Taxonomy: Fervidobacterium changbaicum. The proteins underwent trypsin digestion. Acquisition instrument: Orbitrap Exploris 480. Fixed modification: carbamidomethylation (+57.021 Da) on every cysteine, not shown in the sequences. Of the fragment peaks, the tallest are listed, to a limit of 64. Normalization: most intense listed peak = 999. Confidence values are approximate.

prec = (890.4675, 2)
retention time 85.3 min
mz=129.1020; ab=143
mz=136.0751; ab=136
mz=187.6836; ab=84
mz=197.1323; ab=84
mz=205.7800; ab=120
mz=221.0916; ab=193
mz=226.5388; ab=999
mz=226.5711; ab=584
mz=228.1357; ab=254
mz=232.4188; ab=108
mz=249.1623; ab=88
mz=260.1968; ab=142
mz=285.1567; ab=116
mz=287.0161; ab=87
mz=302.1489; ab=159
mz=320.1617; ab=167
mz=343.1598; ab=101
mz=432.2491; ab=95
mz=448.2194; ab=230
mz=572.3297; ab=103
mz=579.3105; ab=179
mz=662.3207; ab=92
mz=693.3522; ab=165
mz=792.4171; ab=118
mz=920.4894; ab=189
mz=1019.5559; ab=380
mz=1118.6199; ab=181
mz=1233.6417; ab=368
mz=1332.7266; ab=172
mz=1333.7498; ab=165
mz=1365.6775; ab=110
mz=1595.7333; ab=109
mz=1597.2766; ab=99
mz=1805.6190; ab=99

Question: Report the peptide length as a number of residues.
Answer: It has 16 residues.

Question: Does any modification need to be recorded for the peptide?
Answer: None to report.

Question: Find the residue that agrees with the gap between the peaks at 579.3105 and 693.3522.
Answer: Difference 114.0417, in line with asparagine (N) (residue mass 114.0429).

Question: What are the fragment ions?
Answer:
y2: 260.1968
y4: 432.2491
y5: 579.3105
y6: 693.3522
y7: 792.4171
y8: 920.4894
y9: 1019.5559
y10: 1118.6199
y11: 1233.6417
y12: 1332.7266
b2: 221.0916
b3: 320.1617
b4: 448.2194
b6: 662.3207
y1-18: 129.1020
b3-18: 302.1489
int(VQ): 228.1357
int(GVQ): 285.1567
int(QVD): 343.1598
immonium Y: 136.0751

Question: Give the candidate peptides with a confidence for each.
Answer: YGVQVDVVQVNFGDIK (confidence 0.99)

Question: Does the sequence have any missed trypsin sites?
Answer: Missed sites: 0.